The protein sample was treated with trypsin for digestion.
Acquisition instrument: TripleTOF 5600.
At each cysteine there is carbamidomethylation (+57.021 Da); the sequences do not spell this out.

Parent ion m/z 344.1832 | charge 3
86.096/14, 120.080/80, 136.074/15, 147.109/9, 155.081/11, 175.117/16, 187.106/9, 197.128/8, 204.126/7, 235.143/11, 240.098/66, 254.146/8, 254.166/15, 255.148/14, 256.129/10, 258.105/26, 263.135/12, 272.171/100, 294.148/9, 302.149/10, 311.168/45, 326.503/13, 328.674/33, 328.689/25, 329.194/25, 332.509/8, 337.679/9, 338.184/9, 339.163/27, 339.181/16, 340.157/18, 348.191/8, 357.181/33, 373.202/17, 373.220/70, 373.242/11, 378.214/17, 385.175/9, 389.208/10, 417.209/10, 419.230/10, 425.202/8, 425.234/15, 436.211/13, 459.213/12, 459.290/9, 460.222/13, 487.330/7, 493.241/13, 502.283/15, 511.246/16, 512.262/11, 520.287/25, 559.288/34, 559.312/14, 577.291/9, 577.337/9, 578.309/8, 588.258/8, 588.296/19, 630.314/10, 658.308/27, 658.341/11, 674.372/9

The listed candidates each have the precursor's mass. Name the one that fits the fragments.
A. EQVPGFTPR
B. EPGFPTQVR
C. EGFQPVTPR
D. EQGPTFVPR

A. In terms of matched b and y ions, the counts are 10 for A, 1 for B, 4 for C and 3 for D.

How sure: 90%
Peak labels:
120.080 imm F
155.081 internal PG
175.117 y1
197.128 internal VP
240.098 b2-H2O
254.146 internal VPG
255.148 y2-NH3
258.105 b2
272.171 y2
302.149 internal PGF
328.674 y6-H2O^2
337.679 y6^2
338.184 prec-H2O^3
339.163 b3-H2O
340.157 b3-NH3
357.181 b3
373.220 y3
378.214 y7-H2O^2
436.211 b4-H2O
493.241 b5-H2O
502.283 y4-H2O
511.246 b5
520.287 y4
559.288 y5-H2O
658.308 b6
674.372 y6